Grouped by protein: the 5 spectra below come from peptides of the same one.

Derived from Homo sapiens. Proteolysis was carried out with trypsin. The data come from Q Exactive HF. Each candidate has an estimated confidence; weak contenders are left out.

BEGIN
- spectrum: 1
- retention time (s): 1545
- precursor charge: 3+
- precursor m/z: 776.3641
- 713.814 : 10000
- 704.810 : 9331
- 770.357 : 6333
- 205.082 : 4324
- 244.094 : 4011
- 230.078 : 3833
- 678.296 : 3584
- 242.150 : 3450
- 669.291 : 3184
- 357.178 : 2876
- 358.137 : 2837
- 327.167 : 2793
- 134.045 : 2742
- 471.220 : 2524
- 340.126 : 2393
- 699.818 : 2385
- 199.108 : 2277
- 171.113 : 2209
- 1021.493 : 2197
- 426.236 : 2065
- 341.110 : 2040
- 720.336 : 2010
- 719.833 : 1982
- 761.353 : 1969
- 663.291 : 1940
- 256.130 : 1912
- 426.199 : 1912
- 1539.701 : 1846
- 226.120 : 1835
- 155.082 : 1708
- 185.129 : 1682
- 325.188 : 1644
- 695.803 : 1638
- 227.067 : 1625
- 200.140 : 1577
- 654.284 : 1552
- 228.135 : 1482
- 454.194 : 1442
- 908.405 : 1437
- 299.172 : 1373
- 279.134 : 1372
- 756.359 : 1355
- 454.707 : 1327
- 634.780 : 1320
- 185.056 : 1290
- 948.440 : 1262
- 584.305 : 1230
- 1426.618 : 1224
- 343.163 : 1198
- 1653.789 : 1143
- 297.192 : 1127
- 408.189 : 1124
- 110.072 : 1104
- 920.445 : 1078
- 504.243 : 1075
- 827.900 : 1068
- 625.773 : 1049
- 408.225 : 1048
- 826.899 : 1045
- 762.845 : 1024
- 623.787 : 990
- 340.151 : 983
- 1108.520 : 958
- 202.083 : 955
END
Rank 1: TPGAVNAC[+57.0215]HLSC[+57.0215]SALLQDNIAD
Assignment confidence: 99%
Peak labels:
b14(2+)	713.814
b14-H2O(2+)	704.810
b15(2+)	770.357
y2	205.082
int. QD	244.094
int. DN	230.078
b13(2+)	678.296
int. LQ	242.150
b13-H2O(2+)	669.291
int. LQD	357.178
int. QDN	358.137
b4	327.167
y1	134.045
int. LQDN	471.220
b2	199.108
a2	171.113
b10	1021.493
b5	426.236
b15-H2O(2+)	761.353
b3	256.130
b15	1539.701
int. PGA	226.120
int. PG	155.082
int. AL	185.129
int. PGAV	325.188
a3	228.135
b9	908.405
a4	299.172
b9(2+)	454.707
b12(2+)	634.780
b18(2+)	948.440
b14	1426.618
int. DNI	343.163
imm H	110.072
b12-H2O(2+)	625.773
b5-H2O	408.225
b16(2+)	826.899
b11	1108.520
int. DN-CO	202.083

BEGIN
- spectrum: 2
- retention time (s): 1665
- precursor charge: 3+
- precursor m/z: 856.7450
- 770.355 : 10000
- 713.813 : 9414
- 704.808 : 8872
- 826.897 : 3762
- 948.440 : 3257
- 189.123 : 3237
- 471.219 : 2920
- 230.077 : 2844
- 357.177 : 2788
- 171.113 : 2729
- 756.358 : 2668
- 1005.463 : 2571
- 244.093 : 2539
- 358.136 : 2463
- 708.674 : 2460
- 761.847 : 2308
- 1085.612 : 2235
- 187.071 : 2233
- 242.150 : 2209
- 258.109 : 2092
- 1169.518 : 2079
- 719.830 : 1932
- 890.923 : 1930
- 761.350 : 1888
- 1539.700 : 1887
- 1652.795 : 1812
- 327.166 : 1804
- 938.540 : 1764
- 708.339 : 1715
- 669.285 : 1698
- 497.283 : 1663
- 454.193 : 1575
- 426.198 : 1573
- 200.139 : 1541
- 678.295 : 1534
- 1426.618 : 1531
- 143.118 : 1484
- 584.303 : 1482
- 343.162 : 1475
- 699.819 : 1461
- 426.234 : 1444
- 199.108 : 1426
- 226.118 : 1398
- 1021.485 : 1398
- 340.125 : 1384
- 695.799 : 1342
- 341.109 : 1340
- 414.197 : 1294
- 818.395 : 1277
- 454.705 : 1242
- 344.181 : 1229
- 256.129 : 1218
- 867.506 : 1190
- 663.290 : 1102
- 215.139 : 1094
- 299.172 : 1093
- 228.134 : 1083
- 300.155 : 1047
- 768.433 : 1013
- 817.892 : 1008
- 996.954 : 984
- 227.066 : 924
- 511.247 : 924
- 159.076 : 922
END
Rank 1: TPGAVNAC[+57.0215]HLSC[+57.0215]SALLQDNIADAVA
Assignment confidence: 99%
Peak labels:
b15(2+)	770.355
b14(2+)	713.813
b14-H2O(2+)	704.808
b16(2+)	826.897
b18(2+)	948.440
y2	189.123
int. LQDN	471.219
int. DN	230.077
y4-H2O	357.177
a2	171.113
b19(2+)	1005.463
int. QD	244.093
int. QDN	358.136
b15-NH3(2+)	761.847
int. AD	187.071
y3-H2O	242.150
int. ADA	258.109
b17(2+)	890.923
b15-H2O(2+)	761.350
b15	1539.700
b16	1652.795
b4	327.166
b13-H2O(2+)	669.285
b13(2+)	678.295
b14	1426.618
int. DNI	343.162
b5	426.234
b2	199.108
int. PGA	226.118
b10	1021.485
int. DNIA	414.197
b16-H2O(2+) M+1	818.395
b9(2+)	454.705
b3	256.129
a4	299.172
a3	228.134
int. IAD	300.155
b16-H2O(2+)	817.892
b19-NH3(2+)	996.954
b10(2+)	511.247
int. SA	159.076

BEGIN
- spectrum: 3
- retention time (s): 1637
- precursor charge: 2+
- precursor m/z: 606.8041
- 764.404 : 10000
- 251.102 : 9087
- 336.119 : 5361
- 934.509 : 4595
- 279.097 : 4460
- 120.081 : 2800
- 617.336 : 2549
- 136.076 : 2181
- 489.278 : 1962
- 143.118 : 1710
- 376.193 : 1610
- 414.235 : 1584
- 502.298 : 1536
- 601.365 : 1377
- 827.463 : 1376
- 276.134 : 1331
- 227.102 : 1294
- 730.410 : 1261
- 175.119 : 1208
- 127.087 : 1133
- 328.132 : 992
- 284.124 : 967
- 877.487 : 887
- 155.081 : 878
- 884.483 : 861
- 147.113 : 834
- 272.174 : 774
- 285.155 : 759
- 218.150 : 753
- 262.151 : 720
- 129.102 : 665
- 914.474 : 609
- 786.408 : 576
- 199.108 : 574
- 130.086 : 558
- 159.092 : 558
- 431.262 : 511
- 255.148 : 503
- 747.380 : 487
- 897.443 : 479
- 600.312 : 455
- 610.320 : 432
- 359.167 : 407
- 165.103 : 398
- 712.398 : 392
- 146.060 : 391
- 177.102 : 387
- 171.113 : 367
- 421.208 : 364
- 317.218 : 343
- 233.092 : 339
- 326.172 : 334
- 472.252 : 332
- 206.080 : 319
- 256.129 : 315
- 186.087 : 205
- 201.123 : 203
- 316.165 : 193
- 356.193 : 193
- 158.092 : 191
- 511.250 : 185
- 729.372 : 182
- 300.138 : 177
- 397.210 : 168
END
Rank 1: DYGIFQINSR
Assignment confidence: 99%
Peak labels:
y6	764.404
a2	251.102
b3	336.119
y8	934.509
b2	279.097
imm F	120.081
y5	617.336
imm Y	136.076
y4	489.278
int. GI-CO	143.118
y3	376.193
int. FQ	276.134
y1	175.119
y7	877.487
y2	262.151
y6-NH3	747.380
y5-NH3	600.312
y3-NH3	359.167
int. GI	171.113
y4-NH3	472.252
int. QIN	356.193
y1-NH3	158.092

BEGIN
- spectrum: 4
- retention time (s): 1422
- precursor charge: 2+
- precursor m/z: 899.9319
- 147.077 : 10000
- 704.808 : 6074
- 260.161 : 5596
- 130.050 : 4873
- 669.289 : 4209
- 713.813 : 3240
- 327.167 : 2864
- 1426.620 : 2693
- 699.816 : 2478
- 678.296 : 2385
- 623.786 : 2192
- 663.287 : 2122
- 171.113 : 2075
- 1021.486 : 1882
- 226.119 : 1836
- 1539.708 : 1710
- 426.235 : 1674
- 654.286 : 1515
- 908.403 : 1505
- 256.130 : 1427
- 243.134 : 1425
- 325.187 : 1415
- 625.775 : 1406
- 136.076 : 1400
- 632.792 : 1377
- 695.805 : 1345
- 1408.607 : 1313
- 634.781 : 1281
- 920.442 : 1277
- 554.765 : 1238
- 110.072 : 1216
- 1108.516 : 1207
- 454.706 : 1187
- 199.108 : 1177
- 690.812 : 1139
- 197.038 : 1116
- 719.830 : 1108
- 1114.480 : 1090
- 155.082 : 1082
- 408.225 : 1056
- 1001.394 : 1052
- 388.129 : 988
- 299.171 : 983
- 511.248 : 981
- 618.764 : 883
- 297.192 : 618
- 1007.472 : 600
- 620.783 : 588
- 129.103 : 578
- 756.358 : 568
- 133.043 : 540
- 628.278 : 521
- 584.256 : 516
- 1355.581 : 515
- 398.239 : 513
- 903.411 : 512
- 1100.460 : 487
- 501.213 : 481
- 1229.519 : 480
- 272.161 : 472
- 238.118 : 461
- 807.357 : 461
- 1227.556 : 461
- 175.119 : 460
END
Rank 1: TPGAVNAC[+57.0215]HLSC[+57.0215]SALLQ
Assignment confidence: 99%
Peak labels:
y1	147.077
b14-H2O(2+)	704.808
y2	260.161
y1-NH3	130.050
b13-H2O(2+)	669.289
b14(2+)	713.813
b4	327.167
b14	1426.620
b13(2+)	678.296
a2	171.113
b10	1021.486
int. PGA	226.119
b15	1539.708
b5	426.235
b9	908.403
b3	256.130
y2-NH3	243.134
int. PGAV	325.187
b12-H2O(2+)	625.775
b14-H2O	1408.607
b12(2+)	634.781
b11(2+)	554.765
imm H	110.072
b11	1108.516
b9(2+)	454.706
b2	199.108
int. PG	155.082
b5-H2O	408.225
a4	299.171
b10(2+)	511.248
imm C(cam)	133.043
b13	1355.581
a5	398.239
int. SAL	272.161
b3-H2O	238.118

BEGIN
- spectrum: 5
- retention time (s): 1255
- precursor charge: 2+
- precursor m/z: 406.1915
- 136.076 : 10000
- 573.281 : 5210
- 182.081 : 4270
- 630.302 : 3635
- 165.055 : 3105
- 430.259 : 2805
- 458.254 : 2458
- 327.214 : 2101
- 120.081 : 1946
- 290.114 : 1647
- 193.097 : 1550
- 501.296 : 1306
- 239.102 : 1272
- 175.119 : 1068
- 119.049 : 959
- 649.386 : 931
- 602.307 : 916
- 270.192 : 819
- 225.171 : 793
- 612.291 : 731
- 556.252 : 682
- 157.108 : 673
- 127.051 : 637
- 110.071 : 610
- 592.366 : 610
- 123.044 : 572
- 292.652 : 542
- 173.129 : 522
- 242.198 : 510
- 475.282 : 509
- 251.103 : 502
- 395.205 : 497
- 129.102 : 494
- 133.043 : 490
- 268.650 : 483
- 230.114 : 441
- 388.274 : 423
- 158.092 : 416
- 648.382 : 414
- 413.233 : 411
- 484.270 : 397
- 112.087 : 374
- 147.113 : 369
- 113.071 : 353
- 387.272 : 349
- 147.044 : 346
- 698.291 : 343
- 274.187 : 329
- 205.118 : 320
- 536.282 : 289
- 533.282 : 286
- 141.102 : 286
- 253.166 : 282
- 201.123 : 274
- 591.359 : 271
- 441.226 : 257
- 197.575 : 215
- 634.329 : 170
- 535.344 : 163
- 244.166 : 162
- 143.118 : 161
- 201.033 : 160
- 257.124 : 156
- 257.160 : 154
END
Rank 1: RLGMDGY
Assignment confidence: 95%
Peak labels:
imm Y	136.076
b5	573.281
y1	182.081
b6	630.302
a4	430.259
b4	458.254
b3	327.214
y2	239.102
a6	602.307
b2	270.192
b6-H2O	612.291
b5-NH3	556.252
a2	242.198
imm R-NH3	112.087
b2-NH3	253.166
b4-NH3	441.226

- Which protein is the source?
  Lysozyme C (LYZ, P61626).

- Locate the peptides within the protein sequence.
  RLGMDGY (32-38), DYGIFQINSR (71-80), TPGAVNACHLSCSALLQ (88-104), TPGAVNACHLSCSALLQDNIAD (88-109), TPGAVNACHLSCSALLQDNIADAVA (88-112).

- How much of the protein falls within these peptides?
  42 out of 148 residues (28%).